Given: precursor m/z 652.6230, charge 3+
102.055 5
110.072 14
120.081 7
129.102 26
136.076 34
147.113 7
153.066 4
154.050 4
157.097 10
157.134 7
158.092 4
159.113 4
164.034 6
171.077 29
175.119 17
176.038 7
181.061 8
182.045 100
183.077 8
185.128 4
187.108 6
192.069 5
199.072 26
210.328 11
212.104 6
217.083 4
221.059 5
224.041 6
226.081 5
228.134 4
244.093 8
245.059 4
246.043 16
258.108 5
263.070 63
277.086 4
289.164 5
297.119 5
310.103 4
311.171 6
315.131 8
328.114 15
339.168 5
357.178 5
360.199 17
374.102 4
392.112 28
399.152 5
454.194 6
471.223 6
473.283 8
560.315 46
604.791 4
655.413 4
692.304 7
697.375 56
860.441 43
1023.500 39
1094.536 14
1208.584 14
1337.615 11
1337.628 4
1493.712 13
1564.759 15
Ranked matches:
* DM[Oxidation]EAGVENAYYHSIANR, 99%
Molecular formula: C82H122N24O30S | Calculated monoisotopic mass: 1954.8479 Da | Mass error: -0.4 ppm | Share of listed intensity explained: 67% | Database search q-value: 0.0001 | Residues the ladder does not order: D1-M2, G5-V6
Marked peaks:
- Imm-E, 102.055
- Imm-H, 110.072
- internal-GV-CO, 129.102
- Imm-Y, 136.076
- internal-GV, 157.097
- internal-IA-CO, 157.134
- y1-NH3, 158.092
- y1, 175.119
- internal-IA, 185.128
- b2-CH4SO, 199.072
- internal-EN-H2O, 226.081
- internal-AGV, 228.134
- internal-EN, 244.093
- b2-H2O, 245.059
- internal-EAG, 258.108
- b2, 263.070
- internal-M[Oxidation]E, 277.086
- y2, 289.164
- internal-ENA-H2O, 297.119
- internal-ENA, 315.131
- b3-CH4SO, 328.114
- internal-EAGV, 357.178
- y3, 360.199
- b3-H2O, 374.102
- b3, 392.112
- b4-CH4SO, 399.152
- y4, 473.283
- y5, 560.315
- y10^2, 604.791
- y6, 697.375
- y7, 860.441
- y8, 1023.500
- y9, 1094.536
- y10, 1208.584
- y11, 1337.628
- y13, 1493.712
- y14, 1564.759

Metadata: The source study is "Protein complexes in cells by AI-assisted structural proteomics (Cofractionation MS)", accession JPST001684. The sample derives from Bacillus subtilis subsp. subtilis str. 168. Sample conditions: strain: 168. Cleavage enzyme: trypsin. The mass spectrometer was Q Exactive.